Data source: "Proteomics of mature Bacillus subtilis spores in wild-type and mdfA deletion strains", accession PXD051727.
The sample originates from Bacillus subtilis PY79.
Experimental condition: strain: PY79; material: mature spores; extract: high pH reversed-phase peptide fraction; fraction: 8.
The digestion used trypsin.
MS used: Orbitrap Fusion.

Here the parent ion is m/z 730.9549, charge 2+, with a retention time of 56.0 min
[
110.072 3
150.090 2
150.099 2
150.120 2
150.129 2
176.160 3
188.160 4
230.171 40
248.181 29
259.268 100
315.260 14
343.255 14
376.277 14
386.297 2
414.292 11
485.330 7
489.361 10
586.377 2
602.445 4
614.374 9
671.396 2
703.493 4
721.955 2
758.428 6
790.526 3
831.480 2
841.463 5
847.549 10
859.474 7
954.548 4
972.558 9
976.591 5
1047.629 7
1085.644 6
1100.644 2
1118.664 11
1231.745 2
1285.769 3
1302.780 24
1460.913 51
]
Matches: {"[TMT6plex]-IAAEGSTLIK[TMT6plex]": "99%"}
Modified residues: a TMT 6/10/11-plex tag on the N-terminus and a TMT 6/10/11-plex tag on K10 | Chemical formula: C60[13C]8H119N13[15N]2O19 | Intensity explained: 60% | Backbone bonds with an ion: 9 of 9 | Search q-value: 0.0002 | Protein's organism: Bacillus subtilis
Assignments:
230.171,cleaved tag
315.260,a1
343.255,b1
376.277,y1
386.297,a2
414.292,b2
485.330,b3
489.361,y2
586.377,a4
602.445,y3
614.374,b4
671.396,b5
703.493,y4
721.955,parent-H2O++
758.428,b6
790.526,y5
831.480,a7
841.463,b7-H2O
847.549,y6
859.474,b7
954.548,b8-H2O
972.558,b8
976.591,y7
1047.629,y8
1085.644,b9
1100.644,y9-H2O
1118.664,y9
1460.913,parent